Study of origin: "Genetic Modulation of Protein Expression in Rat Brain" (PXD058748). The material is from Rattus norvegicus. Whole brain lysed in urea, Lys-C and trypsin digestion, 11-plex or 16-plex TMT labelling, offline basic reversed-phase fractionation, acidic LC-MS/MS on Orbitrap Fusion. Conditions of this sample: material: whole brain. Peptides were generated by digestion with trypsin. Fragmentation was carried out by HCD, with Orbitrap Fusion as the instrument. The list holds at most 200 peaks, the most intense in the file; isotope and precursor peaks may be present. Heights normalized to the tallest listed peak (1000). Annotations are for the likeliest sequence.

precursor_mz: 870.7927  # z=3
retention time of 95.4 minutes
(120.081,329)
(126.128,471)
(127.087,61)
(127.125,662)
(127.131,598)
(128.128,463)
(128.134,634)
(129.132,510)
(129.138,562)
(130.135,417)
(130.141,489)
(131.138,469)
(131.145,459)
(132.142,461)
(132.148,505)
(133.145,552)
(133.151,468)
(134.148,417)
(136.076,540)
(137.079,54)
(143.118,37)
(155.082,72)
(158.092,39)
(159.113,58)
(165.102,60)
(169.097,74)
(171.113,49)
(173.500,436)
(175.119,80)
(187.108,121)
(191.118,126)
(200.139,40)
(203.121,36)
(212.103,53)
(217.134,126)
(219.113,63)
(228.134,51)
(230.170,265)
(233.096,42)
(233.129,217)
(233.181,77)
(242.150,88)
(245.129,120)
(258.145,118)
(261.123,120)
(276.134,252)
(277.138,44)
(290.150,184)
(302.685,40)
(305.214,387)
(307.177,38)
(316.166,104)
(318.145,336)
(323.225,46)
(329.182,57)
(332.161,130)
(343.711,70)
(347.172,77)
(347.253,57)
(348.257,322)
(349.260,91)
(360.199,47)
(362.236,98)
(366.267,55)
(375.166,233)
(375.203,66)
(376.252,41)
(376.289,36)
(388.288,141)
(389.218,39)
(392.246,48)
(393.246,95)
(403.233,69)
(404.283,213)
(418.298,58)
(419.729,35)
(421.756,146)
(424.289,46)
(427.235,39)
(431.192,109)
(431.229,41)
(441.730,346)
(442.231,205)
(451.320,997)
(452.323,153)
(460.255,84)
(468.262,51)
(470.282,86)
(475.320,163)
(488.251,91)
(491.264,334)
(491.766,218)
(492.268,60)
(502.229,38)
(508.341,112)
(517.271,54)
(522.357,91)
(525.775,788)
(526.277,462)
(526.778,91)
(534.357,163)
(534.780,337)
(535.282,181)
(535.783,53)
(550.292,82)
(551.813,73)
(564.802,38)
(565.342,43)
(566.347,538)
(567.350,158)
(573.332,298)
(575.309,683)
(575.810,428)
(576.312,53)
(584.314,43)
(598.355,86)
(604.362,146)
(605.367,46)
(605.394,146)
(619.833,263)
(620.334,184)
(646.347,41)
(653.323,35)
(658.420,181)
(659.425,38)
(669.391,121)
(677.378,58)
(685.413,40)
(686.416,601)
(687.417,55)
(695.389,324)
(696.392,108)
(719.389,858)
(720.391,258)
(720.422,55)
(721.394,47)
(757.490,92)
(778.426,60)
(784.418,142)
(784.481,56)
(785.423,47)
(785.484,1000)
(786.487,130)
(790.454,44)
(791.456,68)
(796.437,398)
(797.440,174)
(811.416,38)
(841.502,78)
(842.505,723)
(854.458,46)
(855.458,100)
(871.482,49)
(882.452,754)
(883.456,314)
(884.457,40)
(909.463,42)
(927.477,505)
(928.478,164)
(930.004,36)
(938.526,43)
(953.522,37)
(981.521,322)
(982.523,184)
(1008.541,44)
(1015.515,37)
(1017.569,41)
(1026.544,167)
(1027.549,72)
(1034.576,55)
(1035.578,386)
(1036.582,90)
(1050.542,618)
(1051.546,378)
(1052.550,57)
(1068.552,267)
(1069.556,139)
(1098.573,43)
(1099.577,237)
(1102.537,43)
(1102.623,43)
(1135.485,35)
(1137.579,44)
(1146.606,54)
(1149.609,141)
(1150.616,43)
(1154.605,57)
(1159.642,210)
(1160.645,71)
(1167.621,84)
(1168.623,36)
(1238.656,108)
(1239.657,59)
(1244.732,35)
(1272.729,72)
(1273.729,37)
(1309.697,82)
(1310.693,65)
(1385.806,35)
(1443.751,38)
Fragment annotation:
| m/z | ion |
|---|---|
| 120.081 | immonium F |
| 126.128 | reporter |
| 127.125 | reporter |
| 127.131 | reporter |
| 128.128 | reporter |
| 128.134 | reporter |
| 129.132 | reporter |
| 129.138 | reporter |
| 130.135 | reporter |
| 130.141 | reporter |
| 131.138 | reporter |
| 131.145 | reporter |
| 132.142 | reporter |
| 132.148 | reporter |
| 133.145 | reporter |
| 133.151 | reporter |
| 134.148 | reporter |
| 136.076 | immonium Y |
| 137.079 | immonium Y 13C |
| 242.150 | internal VAA |
| 258.145 | internal SVA |
| 290.150 | internal AAF |
| 305.214 | intact tag |
| 329.182 | internal SVAA |
| 347.172 | internal AFQ |
| 375.203 | internal FQV |
| 376.289 | a1 |
| 389.218 | internal VAAF |
| 404.283 | b1 |
| 451.320 | y1 |
| 452.323 | y1 13C |
| 475.320 | b2 |
| 566.347 | y2 |
| 567.350 | y2 13C |
| 604.362 | b3 |
| 605.367 | b3 13C |
| 677.378 | y3-18 |
| 695.389 | y3 |
| 696.392 | y3 13C |
| 719.389 | b4 |
| 720.391 | b4 13C |
| 721.394 | b4 13C2 |
| 778.426 | y4-18 |
| 796.437 | y4 |
| 797.440 | y4 13C |
| 854.458 | a5 |
| 882.452 | b5 |
| 883.456 | b5 13C |
| 884.457 | b5 13C2 |
| 909.463 | y5-18 |
| 927.477 | y5 |
| 928.478 | y5 13C |
| 953.522 | a6 |
| 981.521 | b6 |
| 982.523 | b6 13C |
| 1008.541 | y6-18 |
| 1026.544 | y6 |
| 1027.549 | y6 13C |
| 1050.542 | b7-18 |
| 1051.546 | b7-18 13C |
| 1052.550 | b7-18 13C2 |
| 1068.552 | b7 |
| 1069.556 | b7 13C |
| 1137.579 | y7-17 |
| 1149.609 | b8-18 |
| 1150.616 | b8-18 13C |
| 1154.605 | y7 |
| 1167.621 | b8 |
| 1168.623 | b8 13C |
| 1238.656 | b9 |
| 1239.657 | b9 13C |
| 1309.697 | b10 |
| 1310.693 | b10 13C |
| 1443.751 | y10 |
Proposed peptide: [TMTpro]-VAEDYVSVAAFQVMTEDK[TMTpro]
Probability: 99%
Modified residues: a TMTpro tag on the N-terminus and a TMTpro tag on K18
Calculated mass: 2609.3544 Da
Mass error: +0.7 ppm